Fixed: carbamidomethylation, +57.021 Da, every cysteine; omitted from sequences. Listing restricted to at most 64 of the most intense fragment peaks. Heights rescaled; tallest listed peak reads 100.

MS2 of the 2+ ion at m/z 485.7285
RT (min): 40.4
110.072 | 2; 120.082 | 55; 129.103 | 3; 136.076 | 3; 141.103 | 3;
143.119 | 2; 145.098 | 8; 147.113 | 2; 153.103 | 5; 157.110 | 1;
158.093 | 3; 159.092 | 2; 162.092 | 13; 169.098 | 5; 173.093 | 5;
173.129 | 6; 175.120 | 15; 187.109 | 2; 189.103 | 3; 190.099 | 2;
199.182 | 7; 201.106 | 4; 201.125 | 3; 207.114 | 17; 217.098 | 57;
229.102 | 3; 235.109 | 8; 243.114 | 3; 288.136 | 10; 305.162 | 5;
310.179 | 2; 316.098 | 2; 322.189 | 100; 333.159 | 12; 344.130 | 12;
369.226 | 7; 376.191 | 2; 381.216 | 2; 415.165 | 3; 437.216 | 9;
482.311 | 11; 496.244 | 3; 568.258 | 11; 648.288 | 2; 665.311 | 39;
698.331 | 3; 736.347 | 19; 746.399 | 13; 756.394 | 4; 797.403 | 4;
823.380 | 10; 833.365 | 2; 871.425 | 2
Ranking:
1) FSAPMDFR, probability 0.99
Precursor mass error: +4.7 ppm | Intensity explained: 76% | Protein: Dickkopf-like protein 1 (DKKL1, Q9UK85) | Position in protein: 72-79 | Order taken from the database: none
Matched peaks:
175.120: y1
322.189: y2
437.216: y3
568.258: y4
665.311: y5
333.159: y5^2+
736.347: y6
823.380: y7
235.109: b2
157.110: y1-H2O
158.093: y1-NH3
305.162: y2-NH3
648.288: y5-NH3
217.098: b2-H2O
288.136: b3-H2O
207.114: a2
141.103: internal-AP-CO
169.098: internal-AP
201.106: internal-PM-CO
229.102: internal-PM
344.130: internal-PMD
415.165: internal-APMD
120.082: F immonium

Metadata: In terms of species, the sample is from Homo sapiens. Fragmentation | HCD.